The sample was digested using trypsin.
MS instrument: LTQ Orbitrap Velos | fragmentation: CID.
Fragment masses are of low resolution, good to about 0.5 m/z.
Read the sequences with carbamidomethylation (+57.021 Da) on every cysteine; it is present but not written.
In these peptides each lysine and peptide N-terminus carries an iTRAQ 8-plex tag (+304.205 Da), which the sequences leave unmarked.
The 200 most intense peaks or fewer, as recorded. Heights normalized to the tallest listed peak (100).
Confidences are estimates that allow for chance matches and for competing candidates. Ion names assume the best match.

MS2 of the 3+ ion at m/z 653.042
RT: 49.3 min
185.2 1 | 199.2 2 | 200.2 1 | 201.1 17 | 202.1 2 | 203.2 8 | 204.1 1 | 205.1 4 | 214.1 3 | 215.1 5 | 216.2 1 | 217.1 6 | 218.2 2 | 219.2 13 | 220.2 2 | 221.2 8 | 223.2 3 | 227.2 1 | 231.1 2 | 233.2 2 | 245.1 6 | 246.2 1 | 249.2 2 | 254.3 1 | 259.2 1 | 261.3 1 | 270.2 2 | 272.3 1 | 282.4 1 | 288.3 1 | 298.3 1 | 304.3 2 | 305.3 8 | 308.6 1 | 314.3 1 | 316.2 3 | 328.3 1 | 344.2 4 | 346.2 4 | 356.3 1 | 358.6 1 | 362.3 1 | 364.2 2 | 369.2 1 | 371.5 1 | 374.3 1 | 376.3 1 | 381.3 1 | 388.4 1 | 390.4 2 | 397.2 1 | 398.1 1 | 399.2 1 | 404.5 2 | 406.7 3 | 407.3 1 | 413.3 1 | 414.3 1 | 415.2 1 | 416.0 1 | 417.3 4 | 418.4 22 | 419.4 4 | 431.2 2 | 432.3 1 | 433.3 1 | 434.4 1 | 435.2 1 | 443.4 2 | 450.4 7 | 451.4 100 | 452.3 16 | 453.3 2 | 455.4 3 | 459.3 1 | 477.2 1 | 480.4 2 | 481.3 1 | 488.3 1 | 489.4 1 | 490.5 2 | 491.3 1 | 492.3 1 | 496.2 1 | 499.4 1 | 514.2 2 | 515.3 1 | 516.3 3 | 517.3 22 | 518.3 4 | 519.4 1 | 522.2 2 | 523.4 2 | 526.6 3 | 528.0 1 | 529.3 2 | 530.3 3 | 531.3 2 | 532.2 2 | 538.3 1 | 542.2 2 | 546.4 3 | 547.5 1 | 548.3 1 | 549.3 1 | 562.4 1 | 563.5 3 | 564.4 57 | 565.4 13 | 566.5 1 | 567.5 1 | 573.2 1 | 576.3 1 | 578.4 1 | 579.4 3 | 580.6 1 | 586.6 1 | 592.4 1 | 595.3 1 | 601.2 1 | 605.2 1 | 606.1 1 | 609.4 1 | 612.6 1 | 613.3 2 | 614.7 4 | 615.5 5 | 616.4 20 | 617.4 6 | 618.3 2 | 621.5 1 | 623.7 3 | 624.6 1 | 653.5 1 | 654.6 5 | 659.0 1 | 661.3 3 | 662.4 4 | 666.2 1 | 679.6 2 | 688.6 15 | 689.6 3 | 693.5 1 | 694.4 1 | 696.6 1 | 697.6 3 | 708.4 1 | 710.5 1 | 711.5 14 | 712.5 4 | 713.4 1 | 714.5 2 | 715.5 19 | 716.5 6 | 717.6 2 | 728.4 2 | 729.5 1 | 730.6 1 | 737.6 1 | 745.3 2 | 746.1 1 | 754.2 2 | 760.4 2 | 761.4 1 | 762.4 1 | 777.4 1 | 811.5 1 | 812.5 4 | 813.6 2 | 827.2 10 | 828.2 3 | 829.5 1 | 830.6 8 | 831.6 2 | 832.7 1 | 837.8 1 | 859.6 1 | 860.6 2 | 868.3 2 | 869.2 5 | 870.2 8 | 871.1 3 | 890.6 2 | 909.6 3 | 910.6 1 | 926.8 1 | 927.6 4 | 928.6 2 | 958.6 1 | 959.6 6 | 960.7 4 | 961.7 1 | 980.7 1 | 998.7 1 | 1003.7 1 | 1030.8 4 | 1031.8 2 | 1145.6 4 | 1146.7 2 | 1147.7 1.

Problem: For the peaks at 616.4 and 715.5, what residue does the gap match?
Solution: Difference 99.1, in line with valine (V) (residue mass 99.1).

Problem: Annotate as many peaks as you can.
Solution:
m/z 451.4: y(1)+ +K
m/z 564.4: y(2)+ +L
m/z 711.5: y(3)+ +M[Oxidation]
m/z 927.6: y(5)+ +DT
m/z 418.4: b(1)+ +I
m/z 517.3: b(2)+ +V
m/z 616.4: b(3)+ +V
m/z 715.5: b(4)+ +V
m/z 830.6: b(5)+ +D
m/z 959.6: b(6)+ +E
m/z 1030.8: b(7)+ +A
m/z 1145.6: b(8)+ +D
m/z 546.4: y(2)-H2O+
m/z 688.6: b(10)-H2O++
m/z 419.4: b(1)+ 13C
m/z 452.3: y(1)+ 13C
m/z 518.3: b(2)+ 13C
m/z 547.5: y(2)-H2O+ 13C
m/z 565.4: y(2)+ 13C
m/z 617.4: b(3)+ 13C
m/z 712.5: y(3)+ 13C
m/z 716.5: b(4)+ 13C
m/z 831.6: b(5)+ 13C
m/z 928.6: y(5)+ 13C
m/z 960.7: b(6)+ 13C
m/z 1031.8: b(7)+ 13C
m/z 1146.7: b(8)+ 13C

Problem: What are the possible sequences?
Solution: IVVVDEADTM[Oxidation]LK
Confidence: 99%

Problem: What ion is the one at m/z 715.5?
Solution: What appears at m/z 715.5 is b(4)+, namely the first 4 residues (IVVV), charge 1+.

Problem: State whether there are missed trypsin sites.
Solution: No missed sites.

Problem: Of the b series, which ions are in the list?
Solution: b1, b2, b3, b4, b5, b6, b7 and b8.